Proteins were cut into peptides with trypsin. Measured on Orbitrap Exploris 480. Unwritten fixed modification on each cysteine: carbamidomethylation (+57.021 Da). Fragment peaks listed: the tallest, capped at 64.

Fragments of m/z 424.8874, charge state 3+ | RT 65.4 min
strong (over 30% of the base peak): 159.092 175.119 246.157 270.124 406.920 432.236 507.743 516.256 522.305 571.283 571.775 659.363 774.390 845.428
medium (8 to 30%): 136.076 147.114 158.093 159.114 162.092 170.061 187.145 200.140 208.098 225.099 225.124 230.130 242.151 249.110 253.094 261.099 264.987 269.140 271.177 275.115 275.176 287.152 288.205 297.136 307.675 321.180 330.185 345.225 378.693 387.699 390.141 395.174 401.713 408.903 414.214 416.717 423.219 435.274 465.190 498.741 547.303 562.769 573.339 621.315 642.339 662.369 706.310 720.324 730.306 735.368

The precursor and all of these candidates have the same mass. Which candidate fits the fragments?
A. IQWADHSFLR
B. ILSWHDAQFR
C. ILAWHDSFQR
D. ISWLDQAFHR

Best fit: A
Matches (b and y ions) = 12 for A, 1 for B, 2 for C and 2 for D.

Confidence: almost certain
Peaks accounted for: 158.09 [y1-NH3], 159.09 [Imm-W], 175.12 [y1], 225.10 [HS internal], 225.12 [b2-NH3], 242.15 [b2], 253.09 [DH internal], 271.18 [y2-NH3], 288.21 [y2], 321.18 [y5-H2O^2], 330.19 [y5^2], 378.69 [y6-H2O^2], 387.70 [y6^2], 414.21 [y7-H2O^2], 423.22 [y7^2], 435.27 [y3], 507.74 [y8-NH3^2], 516.26 [y8^2], 522.31 [y4], 571.28 [y9-H2O^2], 571.78 [y9-NH3^2], 642.34 [y5-NH3], 659.36 [y5], 774.39 [y6], 845.43 [y7]